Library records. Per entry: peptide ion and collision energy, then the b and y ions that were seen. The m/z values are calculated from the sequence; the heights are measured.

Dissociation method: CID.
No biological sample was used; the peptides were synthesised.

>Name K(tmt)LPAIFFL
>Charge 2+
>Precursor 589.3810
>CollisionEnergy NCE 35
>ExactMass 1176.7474
Ion m/z	rel_int	Annotation
279.17	100	y(2)
376.77	30	b(5)++
426.24	100	y(3)
450.30	260	b(6)++
471.35	150	b(2)
523.83	1000	b(7)++
539.32	30	y(4)
568.40	160	b(3)
639.44	40	b(4)
707.41	120	y(6)
752.52	210	b(5)
899.59	170	b(6)
$$$$

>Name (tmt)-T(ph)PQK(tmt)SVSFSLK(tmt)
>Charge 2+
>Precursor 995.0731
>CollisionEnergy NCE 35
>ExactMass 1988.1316
Ion m/z	rel_int	Annotation
376.28	230	y(1)
411.18	150	b(1)
489.36	40	y(2)
576.39	50	y(3)
636.30	20	b(3)
723.46	40	y(4)
741.46	20	y(9)++
750.90	30	b(9)++
789.98	1000	y(10)++
807.44	240	b(10)++
810.49	120	y(5)
909.56	70	y(6)
996.59	10	y(7)
1179.65	20	b(6)
1353.85	60	y(8)
1413.75	10	b(8)
1578.96	430	y(10)
1613.87	70	b(10)
$$$$

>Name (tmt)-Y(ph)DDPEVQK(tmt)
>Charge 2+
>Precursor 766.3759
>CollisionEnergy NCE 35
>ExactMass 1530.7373
Ion m/z	rel_int	Annotation
376.28	110	y(1)
473.20	90	b(1)
504.33	80	y(2)
588.23	240	b(2)
603.40	100	y(3)
703.25	1000	b(3)
732.45	20	y(4)
829.50	870	y(5)
929.35	60	b(5)
944.53	150	y(6)
1028.42	60	b(6)
1059.55	30	y(7)
1156.48	60	b(7)
$$$$

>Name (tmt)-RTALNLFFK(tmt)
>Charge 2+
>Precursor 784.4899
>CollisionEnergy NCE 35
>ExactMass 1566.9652
Ion m/z	rel_int	Annotation
376.28	177	y(1)
523.34	177	y(2)
670.41	177	y(3)
671.44	1000	b(4)
897.54	59	y(5)
898.57	59	b(6)
1045.64	118	b(7)
1182.71	177	y(8)
1192.70	118	b(8)
$$$$

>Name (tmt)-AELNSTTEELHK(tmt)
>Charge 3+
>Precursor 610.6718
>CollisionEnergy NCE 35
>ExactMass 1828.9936
Ion m/z	rel_int	Annotation
188.64	10	y(1)++
257.17	270	y(2)++
301.21	40	b(1)
313.71	160	y(3)++
376.28	660	y(1)
378.23	80	y(4)++
430.25	70	b(2)
442.76	80	y(5)++
493.28	70	y(6)++
513.33	1000	y(2)
543.33	130	b(3)
587.32	50	y(8)++
626.42	200	y(3)
644.34	30	y(9)++
657.38	110	b(4)
700.88	190	y(10)++
727.87	340	b(11)++
744.41	150	b(5)
755.46	130	y(4)
765.40	50	y(11)++
845.46	160	b(6)
884.50	60	y(5)
946.50	110	b(7)
985.55	40	y(6)
1075.55	90	b(8)
1204.59	220	b(9)
1317.67	180	b(10)
$$$$

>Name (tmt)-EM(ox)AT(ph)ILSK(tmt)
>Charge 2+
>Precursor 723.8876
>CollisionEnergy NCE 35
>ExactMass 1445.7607
Ion m/z	rel_int	Annotation
359.21	110	b(1)
376.28	170	y(1)
463.31	360	y(2)
506.25	60	b(2)
576.39	540	y(3)
577.29	200	b(3)
689.48	1000	y(4)
758.30	40	b(4)
870.49	30	y(5)
871.38	60	b(5)
941.53	50	y(6)
984.47	170	b(6)
1071.50	30	b(7)
1088.56	70	y(7)
$$$$

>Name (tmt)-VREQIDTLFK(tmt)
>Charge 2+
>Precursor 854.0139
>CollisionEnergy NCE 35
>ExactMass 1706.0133
Ion m/z	rel_int	Annotation
329.24	45	b(1)
376.28	227	y(1)
485.34	45	b(2)
523.34	182	y(2)
592.85	45	b(8)++
614.38	91	b(3)
636.43	45	y(3)
737.48	955	y(4)
742.44	91	b(4)
970.55	1000	b(6)
1184.68	91	b(8)
1222.69	45	y(8)
1331.75	136	b(9)
$$$$

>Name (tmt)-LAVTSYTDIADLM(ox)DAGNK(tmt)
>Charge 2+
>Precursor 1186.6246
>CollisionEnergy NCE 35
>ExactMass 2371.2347
Ion m/z	rel_int	Annotation
343.25	70	b(1)
376.28	160	y(1)
414.29	250	b(2)
490.32	60	y(2)
513.36	280	b(3)
547.34	140	y(3)
614.41	270	b(4)
618.38	640	y(4)
646.84	10	y(10)++
701.44	150	b(5)
733.40	200	y(5)
754.88	20	y(12)++
836.41	60	y(13)++
864.50	200	b(6)
880.44	70	y(6)
930.45	140	y(15)++
965.55	200	b(7)
979.98	20	y(16)++
993.52	390	y(7)
1015.50	80	y(17)++
1080.58	1000	b(8)
1108.55	220	y(8)
1193.66	150	b(9)
1264.70	220	b(10)
1292.67	310	y(10)
1379.73	570	b(11)
1407.70	100	y(11)
1492.81	150	b(12)
1508.75	170	y(12)
1639.85	90	b(13)
1671.81	70	y(13)
1754.87	300	b(14)
1758.84	130	y(14)
1825.91	80	b(15)
1859.89	130	y(15)
1882.93	30	b(16)
1958.96	60	y(16)
1996.97	80	b(17)
$$$$

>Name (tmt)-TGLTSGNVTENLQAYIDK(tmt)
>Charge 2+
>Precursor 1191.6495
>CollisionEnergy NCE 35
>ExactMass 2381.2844
Ion m/z	rel_int	Annotation
331.22	11	b(1)
376.28	1000	y(1)
388.24	108	b(2)
491.30	365	y(2)
501.32	226	b(3)
602.37	194	b(4)
604.39	409	y(3)
661.86	43	y(9)++
689.40	140	b(5)
712.39	21	y(10)++
746.42	86	b(6)
767.45	398	y(4)
818.94	32	y(12)++
838.49	559	y(5)
847.45	65	y(13)++
860.47	699	b(7)
890.97	54	y(14)++
941.49	140	y(15)++
959.54	828	b(8)
966.55	312	y(6)
998.03	21	y(16)++
1026.54	118	y(17)++
1060.58	441	b(9)
1079.63	398	y(7)
1193.67	32	y(8)
1303.67	409	b(11)
1322.72	183	y(9)
1416.75	312	b(12)
1423.76	699	y(10)
1522.83	226	y(11)
1544.81	495	b(13)
1615.85	398	b(14)
1636.87	54	y(12)
1693.90	151	y(13)
1778.91	280	b(15)
1780.93	226	y(14)
1881.98	161	y(15)
1892.00	204	b(16)
1995.06	32	y(16)
$$$$

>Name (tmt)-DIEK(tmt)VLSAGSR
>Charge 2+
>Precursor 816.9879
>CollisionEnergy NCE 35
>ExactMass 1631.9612
Ion m/z	rel_int	Annotation
345.20	100	b(1)
390.21	20	y(4)
458.28	50	b(2)
477.24	60	y(5)
522.33	40	b(5)++
523.83	160	y(8)++
578.87	80	b(6)++
587.32	90	b(3)
588.35	50	y(9)++
590.33	50	y(6)
622.39	50	b(7)++
644.89	1000	y(10)++
657.91	20	b(8)++
686.42	80	b(9)++
689.39	50	y(7)
729.93	160	b(10)++
944.58	70	b(4)
1043.65	70	b(5)
1046.65	90	y(8)
1156.73	60	b(6)
1175.69	40	y(9)
1243.77	20	b(7)
1288.78	60	y(10)
1371.82	20	b(9)
1458.86	60	b(10)
$$$$

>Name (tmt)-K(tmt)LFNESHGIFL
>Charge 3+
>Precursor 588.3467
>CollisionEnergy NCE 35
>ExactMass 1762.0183
Ion m/z	rel_int	Annotation
449.28	30	y(4)
458.73	1000	y(8)++
481.32	20	b(4)++
532.26	20	y(9)++
545.84	190	b(5)++
589.35	120	b(6)++
657.88	190	b(7)++
673.37	20	y(6)
686.39	260	b(8)++
742.93	540	b(9)++
816.47	20	b(10)++
$$$$